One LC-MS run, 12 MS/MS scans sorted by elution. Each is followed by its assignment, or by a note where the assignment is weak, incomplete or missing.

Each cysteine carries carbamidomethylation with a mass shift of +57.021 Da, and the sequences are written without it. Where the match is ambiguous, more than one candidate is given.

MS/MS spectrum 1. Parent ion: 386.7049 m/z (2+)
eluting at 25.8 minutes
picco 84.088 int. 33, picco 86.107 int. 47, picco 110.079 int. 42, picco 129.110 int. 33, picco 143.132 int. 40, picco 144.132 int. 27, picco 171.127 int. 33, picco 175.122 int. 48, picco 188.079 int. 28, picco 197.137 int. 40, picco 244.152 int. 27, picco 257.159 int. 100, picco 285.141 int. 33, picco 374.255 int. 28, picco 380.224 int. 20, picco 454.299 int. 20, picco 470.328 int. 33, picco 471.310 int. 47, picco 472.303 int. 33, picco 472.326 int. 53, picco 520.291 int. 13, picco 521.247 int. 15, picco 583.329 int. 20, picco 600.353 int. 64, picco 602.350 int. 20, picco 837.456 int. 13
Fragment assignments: none made
Rank 1: unassigned

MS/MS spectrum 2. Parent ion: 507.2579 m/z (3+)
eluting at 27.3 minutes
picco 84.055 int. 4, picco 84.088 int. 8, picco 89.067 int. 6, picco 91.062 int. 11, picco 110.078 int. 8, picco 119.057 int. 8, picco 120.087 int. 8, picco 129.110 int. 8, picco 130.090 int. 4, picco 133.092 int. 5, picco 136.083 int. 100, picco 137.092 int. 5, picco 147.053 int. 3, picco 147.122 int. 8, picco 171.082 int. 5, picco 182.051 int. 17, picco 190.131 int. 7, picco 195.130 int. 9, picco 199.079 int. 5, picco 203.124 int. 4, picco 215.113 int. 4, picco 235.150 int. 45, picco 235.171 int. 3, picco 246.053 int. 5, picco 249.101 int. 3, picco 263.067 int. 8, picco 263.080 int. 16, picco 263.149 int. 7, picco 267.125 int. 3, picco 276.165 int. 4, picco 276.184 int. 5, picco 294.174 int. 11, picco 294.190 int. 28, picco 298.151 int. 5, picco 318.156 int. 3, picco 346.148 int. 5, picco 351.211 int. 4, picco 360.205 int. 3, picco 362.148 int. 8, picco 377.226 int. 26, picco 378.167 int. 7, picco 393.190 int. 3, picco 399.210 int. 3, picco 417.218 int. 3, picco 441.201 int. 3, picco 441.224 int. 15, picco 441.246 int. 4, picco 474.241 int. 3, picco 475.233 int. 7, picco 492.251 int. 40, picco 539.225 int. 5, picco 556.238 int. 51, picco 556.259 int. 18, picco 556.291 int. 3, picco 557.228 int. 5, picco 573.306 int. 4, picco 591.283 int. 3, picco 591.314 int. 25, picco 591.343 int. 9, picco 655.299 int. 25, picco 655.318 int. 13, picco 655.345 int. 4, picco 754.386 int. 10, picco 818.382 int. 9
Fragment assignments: none made
Rank 1: none found

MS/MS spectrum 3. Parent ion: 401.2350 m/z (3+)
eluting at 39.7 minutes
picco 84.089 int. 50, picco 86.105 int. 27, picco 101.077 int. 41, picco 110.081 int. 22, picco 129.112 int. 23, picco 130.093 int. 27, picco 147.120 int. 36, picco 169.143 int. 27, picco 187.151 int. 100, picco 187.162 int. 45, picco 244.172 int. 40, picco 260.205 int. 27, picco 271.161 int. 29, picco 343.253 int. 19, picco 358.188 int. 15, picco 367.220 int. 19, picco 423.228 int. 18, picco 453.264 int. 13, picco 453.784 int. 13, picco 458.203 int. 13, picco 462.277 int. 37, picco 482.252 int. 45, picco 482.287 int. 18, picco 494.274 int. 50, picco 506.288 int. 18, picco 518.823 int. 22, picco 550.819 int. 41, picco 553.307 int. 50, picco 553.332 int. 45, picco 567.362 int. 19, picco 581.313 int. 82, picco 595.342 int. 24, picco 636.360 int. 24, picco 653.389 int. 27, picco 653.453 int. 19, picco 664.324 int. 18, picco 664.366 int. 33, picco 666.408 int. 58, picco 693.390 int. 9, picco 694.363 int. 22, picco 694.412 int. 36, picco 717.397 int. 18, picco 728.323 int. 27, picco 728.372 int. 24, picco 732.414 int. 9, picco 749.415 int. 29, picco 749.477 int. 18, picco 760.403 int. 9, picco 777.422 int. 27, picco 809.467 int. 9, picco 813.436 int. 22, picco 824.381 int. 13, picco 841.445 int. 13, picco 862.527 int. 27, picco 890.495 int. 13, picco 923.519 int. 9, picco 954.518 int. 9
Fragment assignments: none made
Rank 1: not identified

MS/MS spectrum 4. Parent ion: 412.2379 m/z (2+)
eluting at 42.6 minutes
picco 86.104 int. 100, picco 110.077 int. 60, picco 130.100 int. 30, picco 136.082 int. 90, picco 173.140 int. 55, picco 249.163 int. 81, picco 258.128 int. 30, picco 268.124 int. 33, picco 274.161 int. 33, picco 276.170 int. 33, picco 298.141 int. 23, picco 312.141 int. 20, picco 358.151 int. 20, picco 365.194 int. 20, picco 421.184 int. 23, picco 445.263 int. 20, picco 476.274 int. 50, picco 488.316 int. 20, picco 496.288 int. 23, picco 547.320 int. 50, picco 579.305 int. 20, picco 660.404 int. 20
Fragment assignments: none made
Rank 1: no confident match

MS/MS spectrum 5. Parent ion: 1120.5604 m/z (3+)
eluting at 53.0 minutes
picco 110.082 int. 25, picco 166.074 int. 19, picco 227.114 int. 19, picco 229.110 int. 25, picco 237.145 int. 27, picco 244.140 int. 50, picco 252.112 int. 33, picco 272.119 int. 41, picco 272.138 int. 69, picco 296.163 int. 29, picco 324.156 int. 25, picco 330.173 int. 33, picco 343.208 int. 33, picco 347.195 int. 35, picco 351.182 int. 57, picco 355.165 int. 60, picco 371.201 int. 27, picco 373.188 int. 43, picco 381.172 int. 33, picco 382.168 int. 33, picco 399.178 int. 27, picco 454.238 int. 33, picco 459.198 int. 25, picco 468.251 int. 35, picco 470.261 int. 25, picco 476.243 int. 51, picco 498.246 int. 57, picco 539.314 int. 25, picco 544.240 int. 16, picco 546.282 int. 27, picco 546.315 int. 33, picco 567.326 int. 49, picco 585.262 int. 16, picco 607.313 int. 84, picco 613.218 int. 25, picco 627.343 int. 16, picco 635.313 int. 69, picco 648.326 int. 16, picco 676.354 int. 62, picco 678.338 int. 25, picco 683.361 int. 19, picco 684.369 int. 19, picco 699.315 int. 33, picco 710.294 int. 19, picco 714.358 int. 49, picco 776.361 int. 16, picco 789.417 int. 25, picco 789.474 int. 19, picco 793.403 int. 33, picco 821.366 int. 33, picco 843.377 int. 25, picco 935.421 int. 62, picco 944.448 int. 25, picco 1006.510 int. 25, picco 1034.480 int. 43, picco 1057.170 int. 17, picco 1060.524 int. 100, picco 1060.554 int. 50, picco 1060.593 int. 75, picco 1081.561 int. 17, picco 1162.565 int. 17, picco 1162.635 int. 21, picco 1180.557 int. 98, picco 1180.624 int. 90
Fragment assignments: none made
Rank 1: none found

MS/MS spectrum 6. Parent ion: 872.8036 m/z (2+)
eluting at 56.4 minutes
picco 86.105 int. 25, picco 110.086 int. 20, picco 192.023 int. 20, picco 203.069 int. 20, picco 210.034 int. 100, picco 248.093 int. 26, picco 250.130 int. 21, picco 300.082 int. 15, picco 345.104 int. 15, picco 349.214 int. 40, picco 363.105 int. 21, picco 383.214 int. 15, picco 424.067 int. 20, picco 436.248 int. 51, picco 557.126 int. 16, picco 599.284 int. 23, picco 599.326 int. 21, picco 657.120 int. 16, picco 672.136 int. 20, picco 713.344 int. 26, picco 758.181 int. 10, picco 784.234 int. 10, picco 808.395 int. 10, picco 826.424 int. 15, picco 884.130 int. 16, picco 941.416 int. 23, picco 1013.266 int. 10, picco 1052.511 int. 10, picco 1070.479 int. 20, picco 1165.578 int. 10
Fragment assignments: none made
Rank 1: unassigned

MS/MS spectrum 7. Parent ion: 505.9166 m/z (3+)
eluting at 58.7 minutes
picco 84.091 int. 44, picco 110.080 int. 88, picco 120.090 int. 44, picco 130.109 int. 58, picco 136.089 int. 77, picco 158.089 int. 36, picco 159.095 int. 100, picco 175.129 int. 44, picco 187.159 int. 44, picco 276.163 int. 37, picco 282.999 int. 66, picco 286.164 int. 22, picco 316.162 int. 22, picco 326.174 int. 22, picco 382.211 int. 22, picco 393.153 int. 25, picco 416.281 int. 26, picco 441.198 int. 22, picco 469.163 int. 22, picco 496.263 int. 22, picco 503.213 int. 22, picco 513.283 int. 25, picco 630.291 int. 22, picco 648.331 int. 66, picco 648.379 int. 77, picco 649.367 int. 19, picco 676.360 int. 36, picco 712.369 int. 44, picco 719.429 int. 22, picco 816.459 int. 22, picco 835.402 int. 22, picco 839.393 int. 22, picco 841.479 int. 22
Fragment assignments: none made
Rank 1: unassigned

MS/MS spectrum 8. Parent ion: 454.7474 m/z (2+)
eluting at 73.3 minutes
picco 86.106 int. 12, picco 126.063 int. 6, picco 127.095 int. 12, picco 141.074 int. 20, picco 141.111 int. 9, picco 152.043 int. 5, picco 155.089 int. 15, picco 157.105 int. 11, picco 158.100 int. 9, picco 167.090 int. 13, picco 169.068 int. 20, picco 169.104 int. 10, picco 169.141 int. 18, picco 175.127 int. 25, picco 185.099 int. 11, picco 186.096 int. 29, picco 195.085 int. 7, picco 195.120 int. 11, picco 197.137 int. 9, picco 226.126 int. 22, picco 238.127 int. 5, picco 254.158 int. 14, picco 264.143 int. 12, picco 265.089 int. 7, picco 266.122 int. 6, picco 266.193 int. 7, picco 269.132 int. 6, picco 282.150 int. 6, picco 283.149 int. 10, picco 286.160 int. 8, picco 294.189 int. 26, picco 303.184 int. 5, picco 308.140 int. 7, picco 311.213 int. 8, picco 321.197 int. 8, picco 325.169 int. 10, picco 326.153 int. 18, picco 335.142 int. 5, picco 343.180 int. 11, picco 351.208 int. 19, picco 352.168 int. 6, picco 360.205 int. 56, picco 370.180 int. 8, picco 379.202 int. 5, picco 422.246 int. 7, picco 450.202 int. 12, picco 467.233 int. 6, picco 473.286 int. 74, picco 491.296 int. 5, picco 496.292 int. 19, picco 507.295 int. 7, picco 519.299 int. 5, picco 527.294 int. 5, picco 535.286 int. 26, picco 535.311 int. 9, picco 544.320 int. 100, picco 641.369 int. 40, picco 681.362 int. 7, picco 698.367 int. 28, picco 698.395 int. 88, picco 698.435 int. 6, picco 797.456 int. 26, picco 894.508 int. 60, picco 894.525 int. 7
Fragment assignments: none made
Rank 1: no peptide assigned

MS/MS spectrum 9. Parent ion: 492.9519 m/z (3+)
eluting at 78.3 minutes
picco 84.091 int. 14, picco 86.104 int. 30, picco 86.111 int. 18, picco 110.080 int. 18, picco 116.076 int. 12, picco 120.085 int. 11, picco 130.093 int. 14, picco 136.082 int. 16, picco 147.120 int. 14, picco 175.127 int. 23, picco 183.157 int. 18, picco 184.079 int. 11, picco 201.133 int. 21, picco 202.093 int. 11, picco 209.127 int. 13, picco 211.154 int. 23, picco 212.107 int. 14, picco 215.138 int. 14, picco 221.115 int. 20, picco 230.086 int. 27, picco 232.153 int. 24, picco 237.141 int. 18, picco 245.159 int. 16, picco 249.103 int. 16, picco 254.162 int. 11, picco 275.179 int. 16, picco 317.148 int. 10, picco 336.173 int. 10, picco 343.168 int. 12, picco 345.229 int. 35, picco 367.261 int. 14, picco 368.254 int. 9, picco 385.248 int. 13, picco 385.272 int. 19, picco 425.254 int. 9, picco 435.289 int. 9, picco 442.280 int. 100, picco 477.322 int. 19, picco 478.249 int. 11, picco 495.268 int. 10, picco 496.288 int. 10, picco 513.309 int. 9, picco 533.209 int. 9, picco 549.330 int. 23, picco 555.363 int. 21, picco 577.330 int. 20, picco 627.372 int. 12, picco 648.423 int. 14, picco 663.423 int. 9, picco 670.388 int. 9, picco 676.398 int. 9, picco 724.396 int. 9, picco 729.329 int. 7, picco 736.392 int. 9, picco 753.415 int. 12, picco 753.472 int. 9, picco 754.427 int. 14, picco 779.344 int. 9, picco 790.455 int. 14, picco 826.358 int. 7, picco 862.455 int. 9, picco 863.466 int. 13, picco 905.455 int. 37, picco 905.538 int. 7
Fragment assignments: 232.153 = b4-NH3(2+) | 254.162 = b2 | 385.248 = y3 | 496.288 = y4-NH3 | 513.309 = y4 | 724.396 = y6 | 736.392 = b7-NH3 | 753.415 = b7
Rank 1: RPILTGDPNQPIR
Est. probability: 65%
Lower-ranked matches: none close

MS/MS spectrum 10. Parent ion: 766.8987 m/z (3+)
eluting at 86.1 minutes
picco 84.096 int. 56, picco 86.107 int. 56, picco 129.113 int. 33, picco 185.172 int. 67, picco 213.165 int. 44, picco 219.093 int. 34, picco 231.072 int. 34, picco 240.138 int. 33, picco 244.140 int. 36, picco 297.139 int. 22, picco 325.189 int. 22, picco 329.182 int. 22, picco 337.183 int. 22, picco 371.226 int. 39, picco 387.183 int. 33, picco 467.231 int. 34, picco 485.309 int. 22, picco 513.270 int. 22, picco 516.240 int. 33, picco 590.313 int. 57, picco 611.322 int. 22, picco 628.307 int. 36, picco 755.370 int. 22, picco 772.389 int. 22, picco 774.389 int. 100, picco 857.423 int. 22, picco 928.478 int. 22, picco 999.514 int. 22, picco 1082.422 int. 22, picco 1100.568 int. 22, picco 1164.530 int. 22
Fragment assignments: none made
Rank 1: none found

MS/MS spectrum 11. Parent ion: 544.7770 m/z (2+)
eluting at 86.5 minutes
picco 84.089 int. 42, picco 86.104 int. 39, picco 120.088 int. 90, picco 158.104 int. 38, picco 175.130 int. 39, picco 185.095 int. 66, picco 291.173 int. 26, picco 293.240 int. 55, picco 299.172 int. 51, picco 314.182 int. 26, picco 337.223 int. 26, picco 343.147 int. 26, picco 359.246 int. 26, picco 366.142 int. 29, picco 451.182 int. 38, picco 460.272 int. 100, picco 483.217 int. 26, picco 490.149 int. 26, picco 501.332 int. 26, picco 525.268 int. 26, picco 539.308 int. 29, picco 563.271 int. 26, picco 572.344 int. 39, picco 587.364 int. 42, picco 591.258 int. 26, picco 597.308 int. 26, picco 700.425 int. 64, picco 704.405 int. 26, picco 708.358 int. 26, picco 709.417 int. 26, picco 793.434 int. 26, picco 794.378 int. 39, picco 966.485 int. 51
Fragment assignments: none made
Rank 1: no peptide assigned

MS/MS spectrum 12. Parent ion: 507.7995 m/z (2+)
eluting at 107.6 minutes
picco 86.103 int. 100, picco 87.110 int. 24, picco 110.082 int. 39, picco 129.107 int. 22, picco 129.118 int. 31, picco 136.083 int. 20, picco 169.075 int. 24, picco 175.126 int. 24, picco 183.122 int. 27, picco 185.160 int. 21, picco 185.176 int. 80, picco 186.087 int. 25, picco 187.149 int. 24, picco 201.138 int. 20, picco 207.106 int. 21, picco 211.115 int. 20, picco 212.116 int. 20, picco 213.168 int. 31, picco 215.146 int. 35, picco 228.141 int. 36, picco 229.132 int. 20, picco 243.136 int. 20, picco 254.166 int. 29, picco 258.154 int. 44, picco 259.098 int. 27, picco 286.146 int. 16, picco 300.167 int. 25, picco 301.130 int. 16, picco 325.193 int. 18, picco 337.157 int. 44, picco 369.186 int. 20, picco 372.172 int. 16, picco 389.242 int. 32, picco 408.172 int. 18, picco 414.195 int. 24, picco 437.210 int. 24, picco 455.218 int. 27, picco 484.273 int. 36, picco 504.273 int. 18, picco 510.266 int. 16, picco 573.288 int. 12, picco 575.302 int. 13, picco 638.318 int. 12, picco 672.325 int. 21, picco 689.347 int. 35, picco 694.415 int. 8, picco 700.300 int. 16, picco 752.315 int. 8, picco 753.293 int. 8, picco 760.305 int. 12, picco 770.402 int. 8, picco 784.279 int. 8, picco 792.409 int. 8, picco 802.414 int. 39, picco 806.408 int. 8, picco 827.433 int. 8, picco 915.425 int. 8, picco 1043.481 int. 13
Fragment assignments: 389.242 = y3 | 504.273 = y4 | 575.302 = y5 | 672.325 = y6-NH3 | 689.347 = y6
Rank 1: LVLNADLEK
Est. probability: 70%
Lower-ranked matches: none close

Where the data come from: Sample details: organism: Helicobacter pylori. The proteins were cleaved with trypsin.